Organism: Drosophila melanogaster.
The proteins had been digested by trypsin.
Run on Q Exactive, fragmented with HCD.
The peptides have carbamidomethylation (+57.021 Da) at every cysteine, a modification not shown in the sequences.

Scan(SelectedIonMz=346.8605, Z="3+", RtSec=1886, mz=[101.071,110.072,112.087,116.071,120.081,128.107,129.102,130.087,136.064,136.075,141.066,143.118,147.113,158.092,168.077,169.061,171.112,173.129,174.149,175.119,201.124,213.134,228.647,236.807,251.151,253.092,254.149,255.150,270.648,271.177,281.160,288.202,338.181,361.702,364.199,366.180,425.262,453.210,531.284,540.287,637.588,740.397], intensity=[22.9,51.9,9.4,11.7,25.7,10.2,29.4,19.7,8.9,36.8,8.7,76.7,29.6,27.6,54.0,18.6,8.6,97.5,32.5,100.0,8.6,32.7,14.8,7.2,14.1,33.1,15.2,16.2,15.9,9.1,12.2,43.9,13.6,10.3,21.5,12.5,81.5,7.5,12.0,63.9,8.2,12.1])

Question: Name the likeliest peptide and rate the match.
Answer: QGITVDHLR
Certainty: 98%
Competing matches: none close

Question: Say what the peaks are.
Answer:
101.071  a(1)
110.072  imm(H)
112.087  imm(R-17)
143.118  int(GI-28)
158.092  a(2)
168.077  b(2)-18
169.061  b(2)-17
171.112  int(GI)
173.129  int(TV-28)
175.119  y(1)
201.124  int(TV)
213.134  y(3)^2
251.151  int(HL)
253.092  int(DH)
270.648  y(4)^2
271.177  a(3)
281.160  b(3)-18
288.202  y(2)
361.702  y(6)-18^2
366.180  int(DHL)
425.262  y(3)
453.210  int(TVDH)
540.287  y(4)
740.397  y(6)

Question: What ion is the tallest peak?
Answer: The peak at m/z 175.119 is y(1): the last residue (R), charge 1+.

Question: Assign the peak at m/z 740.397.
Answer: The signal at m/z 740.397 corresponds to y(6), namely the last 6 residues (TVDHLR), charge 1+.

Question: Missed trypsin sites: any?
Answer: Missed sites: 0.

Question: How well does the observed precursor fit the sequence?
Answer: The calculated m/z equals 346.8612; accordingly, the error equals -2.0 ppm.